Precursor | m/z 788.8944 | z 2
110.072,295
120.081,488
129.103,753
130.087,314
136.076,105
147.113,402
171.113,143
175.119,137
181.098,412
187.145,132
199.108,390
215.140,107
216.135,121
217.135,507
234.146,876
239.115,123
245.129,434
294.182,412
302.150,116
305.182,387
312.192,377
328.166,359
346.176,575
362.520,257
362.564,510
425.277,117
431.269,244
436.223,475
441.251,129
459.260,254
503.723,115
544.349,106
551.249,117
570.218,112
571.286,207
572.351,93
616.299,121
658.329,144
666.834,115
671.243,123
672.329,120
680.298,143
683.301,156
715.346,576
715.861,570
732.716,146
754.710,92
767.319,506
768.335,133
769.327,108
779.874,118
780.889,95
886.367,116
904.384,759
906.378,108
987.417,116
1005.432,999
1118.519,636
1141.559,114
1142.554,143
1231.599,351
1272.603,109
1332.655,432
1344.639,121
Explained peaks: 147.113 (y1+), 234.146 (y2+), 305.182 (y3+), 436.223 (y4+), 551.249 (y5+), 680.298 (y6+), 767.319 (y7+), 904.384 (y8+), 1005.432 (y9+), 1118.519 (y10+), 1231.599 (y11+), 616.299 (y11++), 1332.655 (y12+), 666.834 (y12++), 715.346 (y13++), 245.129 (b2+), 346.176 (b3+), 459.260 (b4+), 572.351 (b5+), 1141.559 (b10+), 571.286 (b10++), 1272.603 (b11+), 672.329 (b12++), 129.103 (y1-H2O+), 130.087 (y1-NH3+), 216.135 (y2-H2O+), 886.367 (y8-H2O+), 987.417 (y9-H2O+), 328.166 (b3-H2O+), 441.251 (b4-H2O+), 217.135 (a2+), 431.269 (a4+), 544.349 (a5+), 779.874 (precursor-H2O++), 171.113 (PT-CO internal), 181.098 (PT-H2O internal), 187.145 (TL-CO internal), 199.108 (PT internal), 215.140 (TL internal), 239.115 (TH internal), 294.182 (PTL-H2O internal), 312.192 (PTL internal), 425.277 (PTLL internal), 110.072 (Imm-H), 120.081 (Imm-F), 1142.554 (b10+ iso1)
Call: FPTLLTHSEDMASK - 99%
Modified residues: none; Precursor mass error: +8.8 ppm; Matched intensity: 82%; Backbone bonds with an ion: 13 of 13; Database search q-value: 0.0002; Protein: Large ribosomal subunit protein uL1 (rpl10a, Q86L05); Species: Dictyostelium discoideum

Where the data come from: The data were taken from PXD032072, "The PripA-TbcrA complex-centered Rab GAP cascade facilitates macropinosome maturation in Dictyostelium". Species: Dictyostelium discoideum. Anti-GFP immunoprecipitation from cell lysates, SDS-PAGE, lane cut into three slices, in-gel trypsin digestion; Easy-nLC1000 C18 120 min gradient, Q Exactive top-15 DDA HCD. Digestion of the proteins employed trypsin. Acquisition: HCD on Q Exactive.